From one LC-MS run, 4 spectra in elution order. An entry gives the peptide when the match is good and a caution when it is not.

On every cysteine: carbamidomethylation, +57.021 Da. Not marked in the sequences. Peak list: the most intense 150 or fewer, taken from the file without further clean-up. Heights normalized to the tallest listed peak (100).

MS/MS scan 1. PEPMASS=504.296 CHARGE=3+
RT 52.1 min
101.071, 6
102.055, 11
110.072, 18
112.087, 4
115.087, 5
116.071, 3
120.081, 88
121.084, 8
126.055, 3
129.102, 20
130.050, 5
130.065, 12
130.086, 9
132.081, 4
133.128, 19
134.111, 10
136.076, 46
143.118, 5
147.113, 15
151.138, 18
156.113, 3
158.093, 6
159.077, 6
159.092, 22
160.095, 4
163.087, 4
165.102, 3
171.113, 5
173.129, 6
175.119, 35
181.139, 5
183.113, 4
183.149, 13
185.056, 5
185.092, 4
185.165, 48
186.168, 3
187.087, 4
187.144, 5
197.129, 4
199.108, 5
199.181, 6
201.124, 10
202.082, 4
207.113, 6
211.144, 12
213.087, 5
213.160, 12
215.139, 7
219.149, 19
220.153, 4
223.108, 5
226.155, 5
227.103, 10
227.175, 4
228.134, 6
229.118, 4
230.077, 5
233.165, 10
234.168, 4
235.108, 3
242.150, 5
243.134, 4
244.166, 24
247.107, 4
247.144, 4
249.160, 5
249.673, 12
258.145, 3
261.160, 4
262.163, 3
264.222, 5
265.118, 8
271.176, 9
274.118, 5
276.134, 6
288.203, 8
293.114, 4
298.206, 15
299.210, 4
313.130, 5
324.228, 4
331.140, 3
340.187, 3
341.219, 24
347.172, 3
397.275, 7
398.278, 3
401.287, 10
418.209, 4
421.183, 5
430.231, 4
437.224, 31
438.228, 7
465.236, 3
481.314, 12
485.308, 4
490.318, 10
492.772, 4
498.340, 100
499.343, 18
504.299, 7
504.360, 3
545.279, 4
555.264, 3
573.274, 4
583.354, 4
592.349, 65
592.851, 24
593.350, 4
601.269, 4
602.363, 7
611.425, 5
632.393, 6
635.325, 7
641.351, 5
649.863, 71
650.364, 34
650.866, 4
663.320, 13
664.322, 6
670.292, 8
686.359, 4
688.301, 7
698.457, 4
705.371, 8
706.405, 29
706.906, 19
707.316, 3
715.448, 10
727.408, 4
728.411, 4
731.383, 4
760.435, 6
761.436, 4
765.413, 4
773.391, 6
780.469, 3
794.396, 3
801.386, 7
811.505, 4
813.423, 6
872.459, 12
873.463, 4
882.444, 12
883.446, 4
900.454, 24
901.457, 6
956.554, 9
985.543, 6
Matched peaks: 175.12 -> y1 +R, 288.20 -> y2 +L, 401.29 -> y3 +L, 498.34 -> y4 +P, 249.67 -> y4(2+), 611.43 -> y5 +L, 698.46 -> y6 +S, 956.55 -> y9 +GSN, 592.35 -> y11(2+) +AR, 649.86 -> y12(2+) +D, 706.41 -> y13(2+) +L, 213.16 -> b2 +VL, 813.42 -> b8, 900.45 -> b9 +S, 158.09 -> y1-NH3, 271.18 -> y2-NH3, 481.31 -> y4-NH3, 341.22 -> y6-NH3(2+), 641.35 -> y12-NH3(2+), 882.44 -> b9-H2O, 185.17 -> a2, 872.46 -> a9, 504.30 -> prec(3+), 173.13 -> internal SL-CO, 183.11 -> internal SL-H2O, 183.15 -> internal LP-CO, 199.18 -> internal LL-CO, 201.12 -> internal SL, 202.08 -> internal SN, 211.14 -> internal LP, 227.18 -> internal LL, 229.12 -> internal LD, 324.23 -> internal LPL, 112.09 -> imm. R-NH3, 186.17 -> a2 isotope, 499.34 -> y4 isotope, 592.85 -> y11(2+) isotope, 593.35 -> y11(2+) 2nd isotope, 650.36 -> y12(2+) isotope, 650.87 -> y12(2+) 2nd isotope, 706.91 -> y13(2+) isotope, 873.46 -> a9 isotope, 883.45 -> b9-H2O isotope, 901.46 -> b9 isotope
Best match: VLDARGSNSLPLLR
Assignment confidence: very high
Next best: n/a
From protein: Transmembrane protein 33 (TMEM33, P57088); Residues whose order the peaks leave open: A4-R5, G6-N8

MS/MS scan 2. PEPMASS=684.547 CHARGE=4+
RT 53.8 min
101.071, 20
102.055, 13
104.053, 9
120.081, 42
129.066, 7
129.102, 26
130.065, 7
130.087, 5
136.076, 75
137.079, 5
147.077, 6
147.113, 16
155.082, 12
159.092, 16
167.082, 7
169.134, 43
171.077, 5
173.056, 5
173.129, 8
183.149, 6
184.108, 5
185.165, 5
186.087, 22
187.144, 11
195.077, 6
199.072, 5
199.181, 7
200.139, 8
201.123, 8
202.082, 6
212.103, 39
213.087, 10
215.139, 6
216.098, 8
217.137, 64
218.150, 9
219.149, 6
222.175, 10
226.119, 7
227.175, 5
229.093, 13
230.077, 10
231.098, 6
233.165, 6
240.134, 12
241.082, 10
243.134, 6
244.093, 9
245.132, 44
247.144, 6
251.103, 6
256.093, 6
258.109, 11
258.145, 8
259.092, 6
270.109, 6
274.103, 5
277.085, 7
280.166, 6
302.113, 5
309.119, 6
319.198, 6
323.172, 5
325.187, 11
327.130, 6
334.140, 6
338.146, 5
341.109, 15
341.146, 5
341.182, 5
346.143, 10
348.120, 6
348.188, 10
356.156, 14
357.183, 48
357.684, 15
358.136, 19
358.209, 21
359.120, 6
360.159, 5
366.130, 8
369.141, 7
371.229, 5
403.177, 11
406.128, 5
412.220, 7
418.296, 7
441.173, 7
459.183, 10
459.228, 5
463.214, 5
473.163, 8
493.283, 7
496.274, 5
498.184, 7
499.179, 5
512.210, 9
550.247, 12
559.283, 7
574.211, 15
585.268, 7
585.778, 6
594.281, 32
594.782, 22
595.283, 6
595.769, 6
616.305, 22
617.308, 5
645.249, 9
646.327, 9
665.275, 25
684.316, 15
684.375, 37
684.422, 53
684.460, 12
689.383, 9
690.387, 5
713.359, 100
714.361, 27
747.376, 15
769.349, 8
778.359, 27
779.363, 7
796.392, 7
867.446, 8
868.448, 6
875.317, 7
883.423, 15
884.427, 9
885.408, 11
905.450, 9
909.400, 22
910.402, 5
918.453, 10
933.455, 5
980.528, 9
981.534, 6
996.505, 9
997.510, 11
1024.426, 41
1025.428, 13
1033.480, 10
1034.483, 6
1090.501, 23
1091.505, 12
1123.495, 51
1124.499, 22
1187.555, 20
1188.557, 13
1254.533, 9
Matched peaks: 147.11 -> y1 +K, 358.21 -> y3 +PN, 559.28 -> y5 +SN, 616.31 -> y6 +G, 713.36 -> y7 +P, 357.18 -> y7(2+), 885.41 -> y9 +GD, 230.08 -> b2 +ND, 358.14 -> b3 +Q, 473.16 -> b4 +D, 574.21 -> b5 +T, 875.32 -> b7 +WD, 129.10 -> y1-H2O, 130.09 -> y1-NH3, 341.18 -> y3-NH3, 341.11 -> b3-NH3, 202.08 -> a2, 240.13 -> internal LSG-H2O, 258.15 -> internal LSG, 270.11 -> internal GDP, 325.19 -> internal PNL, 327.13 -> internal GDPG, 356.16 -> internal PGSN, 359.12 -> internal DQD, 412.22 -> internal PNLS, 101.07 -> imm. Q, 136.08 -> imm. Y, 159.09 -> imm. W, 137.08 -> imm. Y isotope, 357.68 -> y7(2+) isotope, 617.31 -> y6 isotope, 714.36 -> y7 isotope
Best match: NDQDTWDYTNPNLSGQGDPGSNPNK as its M+1 isotope
Assignment confidence: high
Next best: n/a
From protein: Heterogeneous nuclear ribonucleoprotein L (HNRNPL, P14866); Residues whose order the peaks leave open: N1-D2, W6-D7, Y8-Q16, G17-D18, S21-N22, P23-N24

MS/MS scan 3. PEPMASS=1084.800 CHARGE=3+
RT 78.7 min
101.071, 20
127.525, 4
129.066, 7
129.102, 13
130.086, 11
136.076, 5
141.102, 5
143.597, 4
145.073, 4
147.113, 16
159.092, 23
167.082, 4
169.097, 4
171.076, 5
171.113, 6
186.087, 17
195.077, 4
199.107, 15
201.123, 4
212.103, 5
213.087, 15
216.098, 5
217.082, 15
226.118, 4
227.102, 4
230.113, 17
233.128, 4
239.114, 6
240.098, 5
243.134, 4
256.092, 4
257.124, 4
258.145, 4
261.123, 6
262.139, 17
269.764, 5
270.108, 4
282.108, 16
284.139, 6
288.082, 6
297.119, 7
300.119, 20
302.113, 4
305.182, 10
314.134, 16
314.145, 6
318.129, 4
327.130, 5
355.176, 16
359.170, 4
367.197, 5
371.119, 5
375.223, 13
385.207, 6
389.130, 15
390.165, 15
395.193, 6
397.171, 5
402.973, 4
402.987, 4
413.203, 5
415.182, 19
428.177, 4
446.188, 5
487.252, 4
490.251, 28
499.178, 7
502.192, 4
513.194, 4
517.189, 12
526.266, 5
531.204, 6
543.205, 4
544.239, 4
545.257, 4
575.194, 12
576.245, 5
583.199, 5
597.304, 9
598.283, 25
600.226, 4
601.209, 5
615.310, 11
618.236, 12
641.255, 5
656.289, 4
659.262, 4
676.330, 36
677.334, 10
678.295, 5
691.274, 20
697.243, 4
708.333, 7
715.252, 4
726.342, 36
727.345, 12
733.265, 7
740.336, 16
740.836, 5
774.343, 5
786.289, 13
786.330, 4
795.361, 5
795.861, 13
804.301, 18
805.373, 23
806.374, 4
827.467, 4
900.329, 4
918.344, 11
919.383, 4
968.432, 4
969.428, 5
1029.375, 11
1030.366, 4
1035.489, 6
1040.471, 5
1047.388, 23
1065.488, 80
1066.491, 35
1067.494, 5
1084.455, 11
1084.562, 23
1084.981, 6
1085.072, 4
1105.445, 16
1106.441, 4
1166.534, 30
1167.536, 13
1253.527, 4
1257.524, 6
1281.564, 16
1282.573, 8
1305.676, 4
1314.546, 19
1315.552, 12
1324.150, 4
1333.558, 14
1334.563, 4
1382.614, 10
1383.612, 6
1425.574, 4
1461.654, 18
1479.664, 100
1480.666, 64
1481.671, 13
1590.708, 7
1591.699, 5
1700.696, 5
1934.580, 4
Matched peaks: 147.11 -> y1 +K, 262.14 -> y2 +D, 375.22 -> y3 +L, 490.25 -> y4 +D, 676.33 -> y5 +W, 805.37 -> y6 +E, 968.43 -> y7 +Y, 1065.49 -> y8 +P, 1166.53 -> y9 +T, 1281.56 -> y10 +D, 1382.61 -> y11 +T, 1479.66 -> y12 +P, 740.34 -> y12(2+), 288.08 -> b3 +DGD, 389.13 -> b4 +T, 517.19 -> b5 +Q, 618.24 -> b6 +T, 733.27 -> b7 +D, 804.30 -> b8 +A, 918.34 -> b10 +GG, 1047.39 -> b11 +E, 129.10 -> y1-H2O, 130.09 -> y1-NH3, 1461.65 -> y12-H2O, 1590.71 -> y13-NH3, 795.36 -> y13-H2O(2+), 371.12 -> b4-H2O, 499.18 -> b5-H2O, 600.23 -> b6-H2O, 601.21 -> b6-NH3, 715.25 -> b7-H2O, 786.29 -> b8-H2O, 900.33 -> b10-H2O, 1029.38 -> b11-H2O, 1030.37 -> b11-NH3, 129.07 -> internal AG, 171.11 -> internal LG, 186.09 -> internal GQ, 199.11 -> internal PT, 201.12 -> internal SL, 212.10 -> internal TQ-H2O, 213.09 -> internal PD, 217.08 -> internal DT, 226.12 -> internal QP, 227.10 -> internal EP, 230.11 -> internal TQ, 233.13 -> internal PY-CO, 257.12 -> internal QQ, 258.15 -> internal SLG, 261.12 -> internal PY, 282.11 -> internal PDS-H2O, 300.12 -> internal PDS, 302.11 -> internal WD, 314.13 -> internal PTD, 314.15 -> internal GQQ, 318.13 -> internal TDT, 390.17 -> internal PYE, 413.20 -> internal PDSL, 415.18 -> internal PTDT, 446.19 -> internal DTQT, 544.24 -> internal EWDL, 576.25 -> internal PYEW, 598.28 -> internal PDSLGQ, 691.27 -> internal PYEWD, 101.07 -> imm. Q, 136.08 -> imm. Y, 159.09 -> imm. W, 677.33 -> y5 isotope, 740.84 -> y12(2+) isotope, 795.86 -> y13-H2O(2+) isotope, 806.37 -> y6 isotope, 969.43 -> y7 isotope, 1066.49 -> y8 isotope, 1067.49 -> y8 2nd isotope, 1167.54 -> y9 isotope, 1282.57 -> y10 isotope, 1383.61 -> y11 isotope, 1480.67 -> y12 isotope, 1481.67 -> y12 2nd isotope, 1591.70 -> y13-NH3 isotope
Best match: DGDTQTDAGGEPDSLGQQPTDTPYEWDLDK as its M+1 isotope
Assignment confidence: high
Next best: n/a
From protein: 17S U2 SnRNP complex component HTATSF1 (HTATSF1, O43719); Residues whose order the peaks leave open: D1-D3, P12-Q18

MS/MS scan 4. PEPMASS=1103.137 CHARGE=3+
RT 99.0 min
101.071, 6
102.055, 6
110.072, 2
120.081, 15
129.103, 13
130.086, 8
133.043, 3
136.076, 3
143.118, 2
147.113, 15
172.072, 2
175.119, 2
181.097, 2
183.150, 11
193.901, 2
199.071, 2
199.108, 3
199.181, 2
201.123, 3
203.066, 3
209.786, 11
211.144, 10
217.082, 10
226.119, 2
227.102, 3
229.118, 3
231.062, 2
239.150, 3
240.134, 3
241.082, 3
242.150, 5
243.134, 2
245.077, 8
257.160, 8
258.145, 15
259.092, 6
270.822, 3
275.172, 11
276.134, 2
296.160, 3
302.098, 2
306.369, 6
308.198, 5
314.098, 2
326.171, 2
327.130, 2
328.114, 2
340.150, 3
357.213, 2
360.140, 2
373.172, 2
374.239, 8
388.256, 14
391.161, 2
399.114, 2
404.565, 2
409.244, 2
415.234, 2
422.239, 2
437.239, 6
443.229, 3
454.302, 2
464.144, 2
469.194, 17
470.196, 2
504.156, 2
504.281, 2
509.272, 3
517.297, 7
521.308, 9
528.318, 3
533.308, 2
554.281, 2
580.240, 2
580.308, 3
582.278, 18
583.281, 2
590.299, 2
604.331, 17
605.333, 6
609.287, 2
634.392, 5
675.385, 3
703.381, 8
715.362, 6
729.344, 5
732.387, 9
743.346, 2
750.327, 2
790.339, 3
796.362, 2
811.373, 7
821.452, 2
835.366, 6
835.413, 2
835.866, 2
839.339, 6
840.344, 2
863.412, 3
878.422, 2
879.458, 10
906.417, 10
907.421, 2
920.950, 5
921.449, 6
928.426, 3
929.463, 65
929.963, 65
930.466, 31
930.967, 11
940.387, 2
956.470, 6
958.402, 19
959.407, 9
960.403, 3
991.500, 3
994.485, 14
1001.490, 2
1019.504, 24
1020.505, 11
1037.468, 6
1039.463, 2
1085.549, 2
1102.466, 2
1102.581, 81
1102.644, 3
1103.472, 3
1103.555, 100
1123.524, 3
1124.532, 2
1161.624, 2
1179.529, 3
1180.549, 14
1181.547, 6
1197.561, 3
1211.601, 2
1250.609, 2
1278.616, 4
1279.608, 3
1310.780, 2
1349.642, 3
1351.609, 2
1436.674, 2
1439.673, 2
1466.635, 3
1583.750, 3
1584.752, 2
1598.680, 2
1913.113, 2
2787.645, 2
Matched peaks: 147.11 -> y1 +K, 275.17 -> y2 +Q, 388.26 -> y3 +L, 517.30 -> y4 +E, 604.33 -> y5 +S, 732.39 -> y6 +Q, 879.46 -> y7 +F, 994.49 -> y8 +D, 1123.52 -> y9 +E, 1180.55 -> y10 +G, 1351.61 -> y12 +GN, 211.14 -> b2 +LP, 308.20 -> b3 +P, 409.24 -> b4 +T, 703.38 -> b6 +FF, 863.41 -> b7 +C, 1019.50 -> b9 +GV, 1179.53 -> b10 +C, 129.10 -> y1-H2O, 130.09 -> y1-NH3, 257.16 -> y2-H2O, 258.15 -> y2-NH3, 715.36 -> y6-NH3, 1001.49 -> b9-H2O, 183.15 -> a2, 675.39 -> a6, 835.41 -> a7, 296.16 -> internal PPT, 302.10 -> internal GED, 391.16 -> internal DFQ, 443.23 -> internal PPTF, 464.14 -> internal CSDT, 590.30 -> internal PPTFF, 750.33 -> internal PPTFFC, 101.07 -> imm. Q, 102.06 -> imm. E, 120.08 -> imm. F, 133.04 -> imm. C(cam), 605.33 -> y5 isotope, 1020.51 -> b9 isotope, 1124.53 -> y9 isotope, 1181.55 -> y10 isotope
Best match: LPPTFFCGVCSDTDEDNGNGEDFQSELQK as its M+1 isotope
Assignment confidence: very low
Next best: LPPTFFCGVCSDTDEDN[Deamidated]GNGEDFQSELQK (very low); LPPTFFCGVCSDTDEDNGN[Deamidated]GEDFQSELQK (very low)
From protein: E3 SUMO-protein ligase RanBP2 (RANBP2, P49792)

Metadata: Organism: Homo sapiens. Sample conditions: material: T lymphocyte nuclei; silac mix: resting vs IL-2 stimulated 5 min. Digestion enzyme: trypsin. Method used for fragmentation: HCD.